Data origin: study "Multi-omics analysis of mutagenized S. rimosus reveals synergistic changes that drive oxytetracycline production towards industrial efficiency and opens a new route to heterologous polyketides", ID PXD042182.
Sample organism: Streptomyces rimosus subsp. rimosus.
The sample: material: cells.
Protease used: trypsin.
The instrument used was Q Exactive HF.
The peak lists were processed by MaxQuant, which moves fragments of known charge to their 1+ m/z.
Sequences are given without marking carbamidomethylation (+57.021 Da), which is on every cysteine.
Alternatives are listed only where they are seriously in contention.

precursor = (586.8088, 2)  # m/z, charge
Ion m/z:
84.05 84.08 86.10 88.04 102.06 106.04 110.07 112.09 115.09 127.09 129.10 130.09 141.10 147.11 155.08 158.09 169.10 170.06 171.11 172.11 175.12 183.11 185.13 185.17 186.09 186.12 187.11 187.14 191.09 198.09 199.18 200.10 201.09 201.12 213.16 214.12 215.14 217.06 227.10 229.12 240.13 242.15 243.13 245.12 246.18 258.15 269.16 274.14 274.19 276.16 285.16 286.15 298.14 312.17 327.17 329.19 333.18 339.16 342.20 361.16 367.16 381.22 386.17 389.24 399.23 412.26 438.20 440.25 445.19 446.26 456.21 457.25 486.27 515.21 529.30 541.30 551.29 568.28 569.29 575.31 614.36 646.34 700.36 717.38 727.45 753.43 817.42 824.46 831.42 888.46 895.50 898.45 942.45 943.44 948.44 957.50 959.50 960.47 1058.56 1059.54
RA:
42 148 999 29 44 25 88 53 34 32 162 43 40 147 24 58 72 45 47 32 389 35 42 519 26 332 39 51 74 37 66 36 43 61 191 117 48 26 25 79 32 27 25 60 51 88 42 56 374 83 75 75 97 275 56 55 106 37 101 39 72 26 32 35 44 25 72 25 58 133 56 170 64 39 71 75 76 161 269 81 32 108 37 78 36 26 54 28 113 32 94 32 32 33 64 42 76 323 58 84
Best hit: IVENAAEIGEK, near certain
Modified residues: none
Calculated mass: 1171.6085 Da
Backbone bonds with an ion: 9 of 10
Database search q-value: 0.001
Precursor neutral mass: 1171.603 Da
Residues whose order the peaks leave open: A6-E7
Ion assignments:
* 147.11 = y1
* 276.16 = y2
* 333.18 = y3
* 446.26 = y4
* 646.34 = y6
* 717.38 = y7
* 831.42 = y8
* 960.47 = y9
* 1059.54 = y10
* 213.16 = b2
* 342.20 = b3
* 129.10 = y1-H2O
* 130.09 = y1-NH3
* 258.15 = y2-H2O
* 942.45 = y9-H2O
* 943.44 = y9-NH3
* 185.17 = a2
* 386.17 = int ENAA
* 84.05 = E-H2O immonium
* 84.08 = K-NH3 immonium
* 86.10 = L/I immonium
* 102.06 = E immonium